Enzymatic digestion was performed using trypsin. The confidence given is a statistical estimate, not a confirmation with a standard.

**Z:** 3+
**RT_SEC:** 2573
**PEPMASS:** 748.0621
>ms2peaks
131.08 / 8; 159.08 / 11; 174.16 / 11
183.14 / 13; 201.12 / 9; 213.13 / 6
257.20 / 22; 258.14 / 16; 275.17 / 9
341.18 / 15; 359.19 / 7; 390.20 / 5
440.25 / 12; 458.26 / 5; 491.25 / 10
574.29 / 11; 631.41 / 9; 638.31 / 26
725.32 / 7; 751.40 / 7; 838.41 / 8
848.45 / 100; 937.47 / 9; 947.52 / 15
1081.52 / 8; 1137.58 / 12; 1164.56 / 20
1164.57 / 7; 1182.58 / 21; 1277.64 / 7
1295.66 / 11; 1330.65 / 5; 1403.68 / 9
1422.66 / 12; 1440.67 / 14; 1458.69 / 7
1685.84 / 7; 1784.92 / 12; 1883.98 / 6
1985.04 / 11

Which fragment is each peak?
y2 +QK = 275.17, y3 +D = 390.20, y4 +T = 491.25, y5 +F = 638.31, y6 +I = 751.40, y7 +P = 848.45, y8 +V = 947.52, y16 = 1685.84, y17 +V = 1784.92, y18 +V = 1883.98, y19 +T = 1985.04, b2 +SA = 159.08, b3 +V = 258.14, b4 +T = 359.19, b5 +V = 458.26, b12 = 1081.52, b13 +T = 1182.58, b14 +I = 1295.66, b4-H2O = 341.18, b5-H2O = 440.25, b13-H2O = 1164.56, b14-H2O = 1277.64, a2 = 131.08, internal VT = 201.12, internal PIFTD = 574.29

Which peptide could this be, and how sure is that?
1) SAVTVVGGHSGETIVPIFTDQK, very high